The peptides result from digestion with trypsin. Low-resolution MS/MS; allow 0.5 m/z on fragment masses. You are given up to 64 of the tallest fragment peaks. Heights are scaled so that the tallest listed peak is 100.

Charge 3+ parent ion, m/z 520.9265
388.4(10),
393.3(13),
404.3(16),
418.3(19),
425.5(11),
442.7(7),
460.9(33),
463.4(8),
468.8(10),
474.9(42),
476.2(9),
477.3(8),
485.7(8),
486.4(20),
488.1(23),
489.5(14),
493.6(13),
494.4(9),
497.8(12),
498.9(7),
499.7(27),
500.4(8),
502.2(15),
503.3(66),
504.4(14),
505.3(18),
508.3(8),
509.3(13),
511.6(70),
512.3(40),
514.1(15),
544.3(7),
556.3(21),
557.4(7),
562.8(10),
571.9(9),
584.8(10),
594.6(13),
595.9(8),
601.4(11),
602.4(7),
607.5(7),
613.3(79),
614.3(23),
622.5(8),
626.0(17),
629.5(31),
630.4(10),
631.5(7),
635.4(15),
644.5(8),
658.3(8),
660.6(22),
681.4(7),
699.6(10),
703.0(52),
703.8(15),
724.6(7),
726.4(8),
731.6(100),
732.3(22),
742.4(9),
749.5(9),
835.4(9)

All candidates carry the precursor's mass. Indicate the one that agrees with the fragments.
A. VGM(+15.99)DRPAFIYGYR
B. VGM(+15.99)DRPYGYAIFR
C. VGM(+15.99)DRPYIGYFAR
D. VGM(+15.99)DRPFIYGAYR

VGM(+15.99)DRPYIGYFAR, labeled C.

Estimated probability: 99%
Fragment annotation:
393.3  y3
418.3  b7^2+
474.9  b8^2+
503.3  b9^2+
556.3  y4
557.4  y4 M+1
571.9  y9^2+
584.8  b10^2+
613.3  y5
614.3  y5 M+1
629.5  y10^2+
658.3  b11^2+
703.0  y11^2+
726.4  y6
731.6  y12^2+
835.4  b7